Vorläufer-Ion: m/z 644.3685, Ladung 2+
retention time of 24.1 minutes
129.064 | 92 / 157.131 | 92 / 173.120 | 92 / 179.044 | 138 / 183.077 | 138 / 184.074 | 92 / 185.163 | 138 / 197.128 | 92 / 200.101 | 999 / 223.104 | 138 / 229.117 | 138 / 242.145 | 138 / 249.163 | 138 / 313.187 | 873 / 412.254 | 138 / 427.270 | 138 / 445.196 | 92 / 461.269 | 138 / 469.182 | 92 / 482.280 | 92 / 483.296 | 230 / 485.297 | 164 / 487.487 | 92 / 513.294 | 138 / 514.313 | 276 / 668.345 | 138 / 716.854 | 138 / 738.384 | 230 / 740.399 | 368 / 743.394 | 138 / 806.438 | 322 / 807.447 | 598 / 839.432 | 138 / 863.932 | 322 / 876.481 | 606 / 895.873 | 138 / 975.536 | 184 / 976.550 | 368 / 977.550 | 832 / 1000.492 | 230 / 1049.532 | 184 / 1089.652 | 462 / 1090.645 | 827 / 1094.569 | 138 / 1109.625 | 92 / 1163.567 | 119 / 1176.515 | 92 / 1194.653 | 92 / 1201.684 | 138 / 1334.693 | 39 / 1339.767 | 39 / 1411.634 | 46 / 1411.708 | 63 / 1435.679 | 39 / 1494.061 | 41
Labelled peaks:
876.481 y8
975.536 y9 +V
200.101 b2 +AQ
313.187 b3 +L
412.254 b4 +V
483.296 b5 +A
183.077 b2-NH3
Shortlist: {"AQLVAPVEYLGK": "fairly confident"}
Modifications: none; Calculated monoisotopic mass: 1286.7234 Da; Mass error: -0.8 ppm; Share of listed intensity explained: 26%; Bond coverage: 4 of 11

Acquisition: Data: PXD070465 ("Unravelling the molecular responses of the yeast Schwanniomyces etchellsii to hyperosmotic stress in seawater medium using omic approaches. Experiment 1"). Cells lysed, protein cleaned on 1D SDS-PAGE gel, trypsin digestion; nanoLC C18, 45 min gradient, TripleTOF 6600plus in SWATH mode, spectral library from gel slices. Experimental condition: organism: Schwanniomyces etchellsii; strain: CECT 11406; material: yeast cells. Protease for the digest: trypsin. Instrument used: TripleTOF 6600+.